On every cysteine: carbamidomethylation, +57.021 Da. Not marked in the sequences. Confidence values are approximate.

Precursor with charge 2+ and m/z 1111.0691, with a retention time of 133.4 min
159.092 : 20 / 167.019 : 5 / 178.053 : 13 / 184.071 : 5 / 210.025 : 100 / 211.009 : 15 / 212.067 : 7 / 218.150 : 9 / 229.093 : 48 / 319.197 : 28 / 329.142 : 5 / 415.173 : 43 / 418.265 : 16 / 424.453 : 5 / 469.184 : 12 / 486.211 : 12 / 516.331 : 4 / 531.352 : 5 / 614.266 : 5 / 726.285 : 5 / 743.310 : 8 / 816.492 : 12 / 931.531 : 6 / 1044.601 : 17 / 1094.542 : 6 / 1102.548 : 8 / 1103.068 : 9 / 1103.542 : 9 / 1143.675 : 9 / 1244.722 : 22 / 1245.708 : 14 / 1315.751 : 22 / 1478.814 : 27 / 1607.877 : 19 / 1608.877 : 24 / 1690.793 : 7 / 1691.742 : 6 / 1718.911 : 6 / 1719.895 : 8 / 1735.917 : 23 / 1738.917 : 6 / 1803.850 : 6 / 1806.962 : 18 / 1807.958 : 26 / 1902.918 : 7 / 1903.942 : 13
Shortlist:
1. NNWAQEYATVIDREIVTAK - 99%
Formula: C98H153N27O32
Theoretical neutral mass: 2220.1175 Da
Explained intensity: 69%
Cleavages seen: 15 of 18
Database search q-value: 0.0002
Order taken from the database: R13-E14, A18-K19
What each peak is: [(159.092, "imm W"), (212.067, "b2-NH3+"), (218.150, "y2+"), (229.093, "b2+"), (319.197, "y3+"), (329.142, "internal AQE"), (415.173, "b3+"), (418.265, "y4+"), (469.184, "b4-NH3+"), (486.211, "b4+"), (531.352, "y5+"), (614.266, "b5+"), (726.285, "b6-NH3+"), (743.310, "b6+"), (816.492, "y7+"), (931.531, "y8+"), (1044.601, "y9+"), (1102.548, "prec-NH3++"), (1143.675, "y10+"), (1244.722, "y11+"), (1315.751, "y12+"), (1478.814, "y13+"), (1607.877, "y14+"), (1608.877, "y14+ M+1"), (1690.793, "b14+"), (1718.911, "y15-NH3+"), (1735.917, "y15+"), (1803.850, "b15+"), (1806.962, "y16+"), (1807.958, "y16+ M+1"), (1902.918, "b16+")]

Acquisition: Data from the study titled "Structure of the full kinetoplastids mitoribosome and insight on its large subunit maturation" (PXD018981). The study covers Leishmania tarentolae and Trypanosoma cruzi cruzi. Cleavage enzyme: trypsin. The instrument was Q Exactive.